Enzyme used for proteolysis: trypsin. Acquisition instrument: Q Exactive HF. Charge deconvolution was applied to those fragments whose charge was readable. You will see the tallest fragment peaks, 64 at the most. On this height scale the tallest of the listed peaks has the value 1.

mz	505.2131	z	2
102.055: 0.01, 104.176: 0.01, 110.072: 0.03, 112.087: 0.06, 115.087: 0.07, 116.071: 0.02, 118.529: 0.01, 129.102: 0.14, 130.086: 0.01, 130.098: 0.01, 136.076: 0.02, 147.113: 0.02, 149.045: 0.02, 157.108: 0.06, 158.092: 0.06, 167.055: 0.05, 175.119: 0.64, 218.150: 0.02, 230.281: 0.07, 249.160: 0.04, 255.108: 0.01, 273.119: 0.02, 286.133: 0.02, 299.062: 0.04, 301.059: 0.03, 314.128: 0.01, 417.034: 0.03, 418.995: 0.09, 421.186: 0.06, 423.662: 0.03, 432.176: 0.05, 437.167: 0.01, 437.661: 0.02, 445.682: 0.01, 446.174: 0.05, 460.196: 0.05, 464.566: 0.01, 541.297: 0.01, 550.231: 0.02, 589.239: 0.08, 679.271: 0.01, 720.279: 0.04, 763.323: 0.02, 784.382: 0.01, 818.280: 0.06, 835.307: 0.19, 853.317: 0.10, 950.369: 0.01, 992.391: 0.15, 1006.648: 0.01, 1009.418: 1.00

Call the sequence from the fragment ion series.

From precursor m/z 505.2131 and charge 2+, the neutral mass comes to 1008.412 Da.

y ladder as read from the C-terminus, with water plus a proton (19.018) as the base:
y1 175.119: +156.101 = R
y3 421.186: +246.067 = a gap that may be D + M (this step gives no order)
y4 550.231: +129.045 = E
y5 679.271: +129.040 = E
y ion 853.317: +174.046 = a mass that would fit S + S
Difference between MH+ and the last y ion: 156.10 = R

With a proton (1.007) as the starting point, the b ladder from the N-terminus reads:
b ion 460.196: +459.189 = a gap (residues unknown)
b ion 589.239: +129.043 = E
b ion 720.279: +131.040 = M
b ion 835.307: +115.028 = D
Final b -> MH+ less water: 156.10 = R

Sequence with mass gaps: R[174.046]EEMDR.

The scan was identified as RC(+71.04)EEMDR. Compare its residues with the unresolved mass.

174.046: C(+71.04), 174.046 by calculation
The whole peptide comes to 1008.412 Da, against 1008.412 measured.

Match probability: 90%
Interpreted peaks: y1 (175.119), y3 (421.186), y4 (550.231), y5 (679.271), y6 (853.317), b3 (460.196), b4 (589.239), b5 (720.279), b6 (835.307), y1-H2O (157.108), y1-NH3 (158.092), y2-NH3 (273.119), b2-NH3 (314.128), b6-NH3 (818.280), precursor (1009.418), E immonium (102.055), R-NH3 immonium (112.087)